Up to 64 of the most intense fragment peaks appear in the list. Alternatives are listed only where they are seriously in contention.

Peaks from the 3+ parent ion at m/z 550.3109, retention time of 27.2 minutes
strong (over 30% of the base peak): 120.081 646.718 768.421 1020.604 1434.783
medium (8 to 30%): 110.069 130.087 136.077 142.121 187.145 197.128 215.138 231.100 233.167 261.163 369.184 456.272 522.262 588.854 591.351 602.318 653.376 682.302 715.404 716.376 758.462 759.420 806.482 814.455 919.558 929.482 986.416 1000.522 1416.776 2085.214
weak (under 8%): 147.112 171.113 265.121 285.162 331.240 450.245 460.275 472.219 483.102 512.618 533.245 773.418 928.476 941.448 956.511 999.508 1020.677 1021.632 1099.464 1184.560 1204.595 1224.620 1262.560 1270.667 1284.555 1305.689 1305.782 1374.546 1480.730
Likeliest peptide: ITEEGVTLSKPYALK
Estimated probability: 0.99
Other contenders: n/a
Mods: none
Chemical formula: C75H125N17O24
Matched intensity: 46%
Bond coverage: 10 of 14
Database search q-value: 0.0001
Protein match: Proteasome subunit beta type-4 like (CEY00_Acc25931, A0A2R6PQ14)
Precursor neutral mass: 1647.911 Da
Marked peaks:
130.087,y1-NH3
136.077,immonium Y
147.112,y1
187.145,a2
197.128,b2-H2O
215.138,b2
231.100,internal TE
331.240,y3
512.618,y14 3+
588.854,y11 2+
591.351,y5
653.376,y12 2+
759.420,y14-H2O 2+
768.421,y14 2+
806.482,y7
919.558,y8
1020.604,y9
1416.776,y13-H2O
1434.783,y13

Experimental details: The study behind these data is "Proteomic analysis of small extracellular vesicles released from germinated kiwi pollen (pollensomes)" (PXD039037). The sample was obtained from Actinidia chinensis. Extracellular vesicles (pollensomes) were isolated from the medium of kiwi pollen germinated in vitro and profiled by proteomics. The aim was to characterise the vesicle proteome and its markers such as ALIX homolog. Peptides were produced with trypsin as the protease. Note that the instrument was TripleTOF 6600.